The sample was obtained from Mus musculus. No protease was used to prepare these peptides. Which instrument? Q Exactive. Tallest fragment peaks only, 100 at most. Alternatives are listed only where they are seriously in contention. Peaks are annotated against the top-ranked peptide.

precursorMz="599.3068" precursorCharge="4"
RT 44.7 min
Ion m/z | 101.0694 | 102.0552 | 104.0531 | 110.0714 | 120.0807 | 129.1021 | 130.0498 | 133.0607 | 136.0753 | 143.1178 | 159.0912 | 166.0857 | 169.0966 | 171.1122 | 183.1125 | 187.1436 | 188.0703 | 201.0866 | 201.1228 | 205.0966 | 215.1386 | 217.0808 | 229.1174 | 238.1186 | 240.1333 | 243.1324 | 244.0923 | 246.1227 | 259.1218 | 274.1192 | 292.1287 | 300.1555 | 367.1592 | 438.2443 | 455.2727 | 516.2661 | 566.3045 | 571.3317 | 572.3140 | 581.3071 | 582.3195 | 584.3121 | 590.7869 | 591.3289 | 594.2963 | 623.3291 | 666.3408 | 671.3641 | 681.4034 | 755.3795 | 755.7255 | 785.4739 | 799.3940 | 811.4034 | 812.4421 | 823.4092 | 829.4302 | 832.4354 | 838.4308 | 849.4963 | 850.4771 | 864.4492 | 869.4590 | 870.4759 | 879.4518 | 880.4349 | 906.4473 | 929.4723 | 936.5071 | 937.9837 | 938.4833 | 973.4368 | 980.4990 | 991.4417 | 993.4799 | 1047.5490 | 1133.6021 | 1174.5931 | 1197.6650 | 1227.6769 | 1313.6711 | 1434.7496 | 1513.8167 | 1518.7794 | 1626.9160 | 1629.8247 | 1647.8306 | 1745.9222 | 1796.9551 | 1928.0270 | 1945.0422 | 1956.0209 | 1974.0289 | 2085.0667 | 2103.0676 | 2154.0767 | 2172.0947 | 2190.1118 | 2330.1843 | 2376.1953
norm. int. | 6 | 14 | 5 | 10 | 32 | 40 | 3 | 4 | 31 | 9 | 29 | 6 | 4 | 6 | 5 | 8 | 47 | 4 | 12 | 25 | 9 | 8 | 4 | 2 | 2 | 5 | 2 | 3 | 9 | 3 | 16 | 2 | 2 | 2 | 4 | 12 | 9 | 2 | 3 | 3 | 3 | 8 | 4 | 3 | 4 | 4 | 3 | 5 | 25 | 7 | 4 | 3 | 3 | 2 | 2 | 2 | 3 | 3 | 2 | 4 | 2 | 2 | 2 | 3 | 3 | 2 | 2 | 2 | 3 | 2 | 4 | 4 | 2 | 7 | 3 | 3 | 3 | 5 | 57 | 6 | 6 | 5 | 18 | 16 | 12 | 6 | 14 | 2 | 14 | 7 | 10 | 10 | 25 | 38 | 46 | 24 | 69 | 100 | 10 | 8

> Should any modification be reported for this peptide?
No, there is none to report.

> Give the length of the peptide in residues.
20 residues in total.

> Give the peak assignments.
205.0966,y1 +W
292.1287,y2 +S
1518.7794,y13
1647.8306,y14 +E
755.7255,y19^3
229.1174,b2 +EV
584.3121,b5 +RAQ
991.4417,b8 +YED
666.3408,b11^2 +IAR
516.2661,b13^3 +KS
1745.9222,b15 +KA
937.9837,b16^2 +E
1974.0289,b17 +V
2103.0676,b18 +E
2190.1118,b19 +S
274.1192,y2-18
1629.8247,y14-18
438.2443,b4-18
566.3045,b5-18
973.4368,b8-18
1313.6711,b11-18
829.4302,b14-17^2
864.4492,b15-18^2
929.4723,b16-17^2
1956.0209,b17-18
2085.0667,b18-18
2172.0947,b19-18
102.0552,a1
201.1228,a2
201.0866,internal-AE
217.0808,internal-ES
300.1555,internal-DIA
455.2727,internal-VRAQ
101.0694,imm Q
136.0753,imm Y
159.0912,imm W
938.4833,b16^2 isotope

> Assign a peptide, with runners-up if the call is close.
  EVRAQYEDIARKSKAEVESW | 99%

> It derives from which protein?
Keratin, type II cytoskeletal 4 (Krt4, P07744), residues 319 to 338.